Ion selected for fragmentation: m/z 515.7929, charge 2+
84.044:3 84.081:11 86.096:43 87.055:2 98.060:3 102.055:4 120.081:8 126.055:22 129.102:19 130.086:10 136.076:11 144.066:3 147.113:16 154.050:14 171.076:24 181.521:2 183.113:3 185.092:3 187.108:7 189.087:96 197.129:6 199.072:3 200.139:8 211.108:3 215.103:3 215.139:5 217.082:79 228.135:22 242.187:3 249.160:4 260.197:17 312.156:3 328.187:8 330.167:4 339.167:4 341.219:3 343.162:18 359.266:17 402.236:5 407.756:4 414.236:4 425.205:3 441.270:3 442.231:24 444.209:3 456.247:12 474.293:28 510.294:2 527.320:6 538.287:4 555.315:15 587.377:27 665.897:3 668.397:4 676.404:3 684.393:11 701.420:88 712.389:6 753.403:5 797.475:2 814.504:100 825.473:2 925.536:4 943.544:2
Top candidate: SEINIDVLK
Certainty: almost certain, 99%
Chemical formula: C45H79N11O16; Calculated monoisotopic mass: 1029.5706 Da; Precursor error: +0.6 ppm; Intensity explained: 80%; Backbone bonds with an ion: 8 of 8; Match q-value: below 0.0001; Protein: Fructokinase-like 2 (KIW84_023860, A0A9D4YIK8)
Assignments: y1 +K 147.113, y2 +L 260.197, y3 +V 359.266, y4 +D 474.293, y5 +I 587.377, y6 +N 701.420, y7 +I 814.504, y7^2 407.756, y8 +E 943.544, b2 +SE 217.082, b3 +I 330.167, b4 +N 444.209, y1-H2O 129.102, y1-NH3 130.086, y2-H2O 242.187, y6-NH3 684.393, y7-NH3 797.475, y8-H2O 925.536, b2-H2O 199.072, b3-H2O 312.156, a2 189.087, int. DV-CO 187.108, int. IN-CO 200.139, int. DV 215.103, int. IN 228.135, int. IDV 328.187, int. INI 341.219, int. NID 343.162, int. IDVL 441.270, int. NIDV 442.231, int. INID 456.247, imm. E-H2O 84.044, imm. K-NH3 84.081, imm. L/I 86.096, imm. N 87.055, imm. E 102.055

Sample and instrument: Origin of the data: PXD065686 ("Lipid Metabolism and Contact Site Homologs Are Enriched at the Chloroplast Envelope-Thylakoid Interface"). The sample was sourced from Lathyrus oleraceus. enzyme=trypsin. The peptides were measured on Orbitrap Eclipse.